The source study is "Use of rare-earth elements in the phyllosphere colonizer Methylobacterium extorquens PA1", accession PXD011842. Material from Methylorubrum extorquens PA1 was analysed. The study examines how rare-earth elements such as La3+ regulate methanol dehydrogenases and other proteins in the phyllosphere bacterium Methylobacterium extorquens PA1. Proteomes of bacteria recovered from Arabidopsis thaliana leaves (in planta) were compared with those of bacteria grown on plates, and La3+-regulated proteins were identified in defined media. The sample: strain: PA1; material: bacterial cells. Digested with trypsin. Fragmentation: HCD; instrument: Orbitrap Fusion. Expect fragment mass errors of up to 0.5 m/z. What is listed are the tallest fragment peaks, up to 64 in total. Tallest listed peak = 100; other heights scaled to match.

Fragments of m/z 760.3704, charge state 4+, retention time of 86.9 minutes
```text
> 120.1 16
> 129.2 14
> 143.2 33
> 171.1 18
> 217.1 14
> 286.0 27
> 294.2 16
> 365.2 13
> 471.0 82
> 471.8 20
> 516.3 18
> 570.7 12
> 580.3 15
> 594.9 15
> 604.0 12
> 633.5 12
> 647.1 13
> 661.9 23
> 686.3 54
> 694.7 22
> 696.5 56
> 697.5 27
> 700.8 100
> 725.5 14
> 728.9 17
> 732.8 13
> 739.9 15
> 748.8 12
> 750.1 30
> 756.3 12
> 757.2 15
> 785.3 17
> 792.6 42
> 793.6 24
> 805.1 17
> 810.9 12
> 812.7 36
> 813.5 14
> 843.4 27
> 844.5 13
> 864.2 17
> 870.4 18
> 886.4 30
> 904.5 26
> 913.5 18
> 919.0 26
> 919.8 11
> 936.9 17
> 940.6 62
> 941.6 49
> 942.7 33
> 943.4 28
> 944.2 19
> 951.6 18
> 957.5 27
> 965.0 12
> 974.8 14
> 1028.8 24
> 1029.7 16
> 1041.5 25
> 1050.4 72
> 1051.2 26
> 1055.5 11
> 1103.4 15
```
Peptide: GLDFK(carb)TEEEVVRHPTDSDPFSMLAFK (0.85)
Precursor error: +1.1 ppm
Cleavages seen: 12 of 25
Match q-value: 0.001
From protein: Elongation factor G (fusA, A9W4P8)
Order taken from the database: G1-L2, F4-K5, T6-E7, E8-H13, P14-T15, D16-S17, S21-L23, F25-K26
Matched peaks:
mz,ion
120.1,imm F
129.2,y1-H2O
143.2,a2
171.1,b2
286.0,b3
294.2,y2
365.2,y3
471.0,y8 2+
594.9,b15 3+
696.5,y6
697.5,y6 13C
700.8,b18 3+
756.3,prec-H2O 4+
792.6,b13 2+
812.7,y21 3+
843.4,y7
844.5,y7 13C
940.6,y8
965.0,b25 3+ or y17-H2O 2+
1050.4,b18 2+
1055.5,y9
1103.4,y19 2+